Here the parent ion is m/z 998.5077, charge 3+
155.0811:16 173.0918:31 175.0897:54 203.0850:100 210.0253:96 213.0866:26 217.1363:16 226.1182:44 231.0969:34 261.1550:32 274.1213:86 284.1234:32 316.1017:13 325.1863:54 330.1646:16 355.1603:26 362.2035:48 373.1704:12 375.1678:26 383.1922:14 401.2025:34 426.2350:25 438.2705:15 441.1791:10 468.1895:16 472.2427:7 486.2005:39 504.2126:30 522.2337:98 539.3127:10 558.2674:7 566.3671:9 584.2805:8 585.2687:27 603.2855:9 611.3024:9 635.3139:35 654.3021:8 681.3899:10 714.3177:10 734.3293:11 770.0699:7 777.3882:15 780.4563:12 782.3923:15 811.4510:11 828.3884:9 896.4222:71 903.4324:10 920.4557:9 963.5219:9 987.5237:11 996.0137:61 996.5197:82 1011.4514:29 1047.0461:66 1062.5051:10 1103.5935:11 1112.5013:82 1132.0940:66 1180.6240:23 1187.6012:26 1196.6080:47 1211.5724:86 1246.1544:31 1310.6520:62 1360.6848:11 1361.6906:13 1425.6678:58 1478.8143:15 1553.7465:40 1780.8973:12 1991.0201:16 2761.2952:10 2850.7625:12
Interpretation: MAATEVEGITPLNLKDVVTDNFLC(+57.02)TGGK (99%)
Modified residues: carbamidomethylation on C24 | Error: +4.2 ppm | Explained intensity: 68% | Backbone bonds with an ion: 19 of 27 | Protein's organism: Salmo salar | Observed mass: 2992.501 Da | Residues whose order the peaks leave open: M1-A2, E7-T10, P11-L12, N13-L14, G26-K28
Matched peaks: 203.0850 b2; 522.2337 y5; 274.1213 b3; 1211.5724 y11; 1112.5013 y10; 996.5197 y18^2+ iso1; 896.4222 y8; 1310.6520 y12; 996.0137 y18^2+; 1425.6678 y13; 175.0897 a2; 325.1863 int PLN; 362.2035 y4; 1553.7465 y14; 486.2005 b5-H2O; 635.3139 y6; 231.0969 int TE; 401.2025 int ATEV; 261.1550 y3; 173.0918 y4-NH3^2+; 504.2126 b5; 1011.4514 y9; 585.2687 b6-H2O; 213.0866 int TE-H2O; 375.1678 b4; 1187.6012 y22-NH3^2+; 426.2350 int TPLN; 330.1646 int TEV; 1991.0201 y18; 438.2705 int PLNL; 777.3882 y14^2+; 782.3923 y7; 1780.8973 y16; 373.1704 int AATE; 1360.6848 y25^2+; 714.3177 b7-H2O; 681.3899 int PLNLKD; 566.3671 int PLNLK; 603.2855 b6

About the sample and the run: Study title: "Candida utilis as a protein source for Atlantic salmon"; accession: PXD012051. Sampled organism(s): Salmo salar. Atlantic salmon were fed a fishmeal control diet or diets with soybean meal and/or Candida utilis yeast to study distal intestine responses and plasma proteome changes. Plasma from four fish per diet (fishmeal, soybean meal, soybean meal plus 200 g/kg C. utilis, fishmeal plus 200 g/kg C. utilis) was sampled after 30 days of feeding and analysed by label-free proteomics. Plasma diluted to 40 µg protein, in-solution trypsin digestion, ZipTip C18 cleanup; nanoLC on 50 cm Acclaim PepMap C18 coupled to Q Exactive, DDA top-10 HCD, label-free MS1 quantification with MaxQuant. Proteins were cut into peptides with trypsin. Instrument | Q Exactive.